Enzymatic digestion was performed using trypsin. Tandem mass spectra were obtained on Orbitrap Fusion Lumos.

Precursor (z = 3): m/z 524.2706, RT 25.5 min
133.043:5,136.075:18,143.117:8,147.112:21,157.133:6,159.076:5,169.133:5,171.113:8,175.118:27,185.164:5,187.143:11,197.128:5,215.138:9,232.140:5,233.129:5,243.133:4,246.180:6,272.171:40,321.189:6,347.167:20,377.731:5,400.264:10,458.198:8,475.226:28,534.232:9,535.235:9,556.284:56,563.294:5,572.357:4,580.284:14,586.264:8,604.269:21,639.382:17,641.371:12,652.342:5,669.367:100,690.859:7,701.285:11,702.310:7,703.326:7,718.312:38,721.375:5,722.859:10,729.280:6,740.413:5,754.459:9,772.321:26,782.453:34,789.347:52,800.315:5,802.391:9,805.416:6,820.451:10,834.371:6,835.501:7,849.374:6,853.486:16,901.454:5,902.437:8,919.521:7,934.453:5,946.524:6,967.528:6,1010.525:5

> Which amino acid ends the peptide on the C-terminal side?
R (arginine).

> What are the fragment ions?
175.118 y1, 215.138 internal EI-CO, 243.133 internal EI, 347.167 y3, 458.198 y4-NH3, 475.226 y4, 556.284 b5, 604.269 y5, 641.371 a6, 652.342 b6-NH3, 669.367 b6, 701.285 y6-NH3, 718.312 y6, 754.459 a7, 772.321 y7-NH3, 782.453 b7, 789.347 y7, 853.486 b8, 902.437 y8, 967.528 b9

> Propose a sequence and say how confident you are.
* NGRVEIIANEQGN[Deamidated]R [strong]

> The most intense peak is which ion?
The signal at m/z 669.367 corresponds to b6, namely the first 6 residues (NGRVEI), charge 1+.

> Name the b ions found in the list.
b5, b6, b7, b8 and b9.

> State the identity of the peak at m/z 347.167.
That's y3 at m/z 347.167, in other words the last 3 residues (GNR), charge 1+.

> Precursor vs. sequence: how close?
The error is +2.6 ppm relative to the theoretical m/z of 524.2693.